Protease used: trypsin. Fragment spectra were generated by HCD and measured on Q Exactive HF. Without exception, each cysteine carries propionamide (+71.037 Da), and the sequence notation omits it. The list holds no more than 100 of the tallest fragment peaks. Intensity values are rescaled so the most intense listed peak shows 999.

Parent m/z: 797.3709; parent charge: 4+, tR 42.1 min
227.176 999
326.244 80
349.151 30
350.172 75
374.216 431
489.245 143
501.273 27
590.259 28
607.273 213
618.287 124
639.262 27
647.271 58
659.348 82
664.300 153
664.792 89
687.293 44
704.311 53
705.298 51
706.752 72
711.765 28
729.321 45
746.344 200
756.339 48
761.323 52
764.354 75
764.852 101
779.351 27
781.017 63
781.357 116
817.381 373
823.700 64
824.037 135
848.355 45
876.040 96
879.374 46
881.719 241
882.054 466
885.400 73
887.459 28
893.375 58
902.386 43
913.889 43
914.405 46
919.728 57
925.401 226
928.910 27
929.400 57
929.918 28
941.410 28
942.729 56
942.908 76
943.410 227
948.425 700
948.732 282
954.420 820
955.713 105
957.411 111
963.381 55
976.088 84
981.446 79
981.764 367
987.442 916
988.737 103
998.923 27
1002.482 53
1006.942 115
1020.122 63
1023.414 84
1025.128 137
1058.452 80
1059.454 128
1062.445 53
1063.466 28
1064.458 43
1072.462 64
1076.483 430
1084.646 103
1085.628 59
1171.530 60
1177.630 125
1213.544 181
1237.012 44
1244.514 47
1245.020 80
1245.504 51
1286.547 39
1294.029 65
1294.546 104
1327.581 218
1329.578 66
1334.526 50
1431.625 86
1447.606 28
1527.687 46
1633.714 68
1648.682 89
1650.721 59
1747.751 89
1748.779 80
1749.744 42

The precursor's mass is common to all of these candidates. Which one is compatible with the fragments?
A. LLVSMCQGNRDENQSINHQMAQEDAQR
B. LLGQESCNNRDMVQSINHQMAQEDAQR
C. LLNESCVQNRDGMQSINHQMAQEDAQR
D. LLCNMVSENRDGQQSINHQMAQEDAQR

LLVSMCQGNRDENQSINHQMAQEDAQR, option A.

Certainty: 99%
Fragment assignments: 227.176 (b2); 987.442 (y25+++); 954.420 (y24+++); 948.425 (y8); 882.054 (y22+++ 13C); 374.216 (y3); 1076.483 (y9); 817.381 (y7); 881.719 (y22+++); 925.401 (y23+++); 1327.581 (y11); 607.273 (y10++); 746.344 (y6); 1213.544 (y10); 664.300 (y11++); 489.245 (y4); 1025.128 (y26+++); 824.037 (y21+++ 13C); 1059.454 (y9-NH3); 618.287 (y5); 781.357 (y20+++ 13C); 764.852 (y13++ 13C); 326.244 (b3); 764.354 (y13++); 885.400 (y15++); 823.700 (y21+++); 781.017 (y20+++); 1527.687 (y13); 729.321 (y6-NH3); 941.410 (y16-NH3++); 998.923 (y17-NH3++)